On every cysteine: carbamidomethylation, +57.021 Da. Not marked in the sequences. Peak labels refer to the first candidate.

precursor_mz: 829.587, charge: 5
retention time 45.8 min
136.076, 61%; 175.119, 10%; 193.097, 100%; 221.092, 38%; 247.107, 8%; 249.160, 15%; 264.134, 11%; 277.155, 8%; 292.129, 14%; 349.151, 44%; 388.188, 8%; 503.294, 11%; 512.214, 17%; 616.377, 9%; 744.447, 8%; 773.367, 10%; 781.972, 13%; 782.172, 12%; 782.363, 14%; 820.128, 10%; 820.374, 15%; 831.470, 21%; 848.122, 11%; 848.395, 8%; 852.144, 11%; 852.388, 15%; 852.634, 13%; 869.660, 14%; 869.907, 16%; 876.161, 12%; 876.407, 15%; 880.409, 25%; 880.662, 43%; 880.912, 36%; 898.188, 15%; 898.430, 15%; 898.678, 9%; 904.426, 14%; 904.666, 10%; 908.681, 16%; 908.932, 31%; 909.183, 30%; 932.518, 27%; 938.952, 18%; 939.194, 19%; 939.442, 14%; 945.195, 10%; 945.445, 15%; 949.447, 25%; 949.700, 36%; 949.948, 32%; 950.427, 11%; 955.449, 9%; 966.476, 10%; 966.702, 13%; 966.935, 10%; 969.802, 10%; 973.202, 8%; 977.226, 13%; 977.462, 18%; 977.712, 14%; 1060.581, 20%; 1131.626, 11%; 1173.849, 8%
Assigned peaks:
193.097  a2
136.076  imm(Y)
349.151  b3
221.092  b2
932.518  y8
831.470  y7
1060.581  y9
512.214  b4
503.294  y4
175.119  y1
616.377  y5
Best candidate: GYQYILECDHHGGDYKHWREWGSHAQTSQIQSIR as its M+1 isotope
Conf.: less likely
Neutral mass: 4142.899 Da (M+1 peak)

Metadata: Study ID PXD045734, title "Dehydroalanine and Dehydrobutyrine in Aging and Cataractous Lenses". The sample was prepared from Homo sapiens. Experimental condition: material: lens fiber cells; extract: urea-soluble fraction; lens region: inner nucleus. Protease used: trypsin. Spectra were recorded on Q Exactive using HCD fragmentation.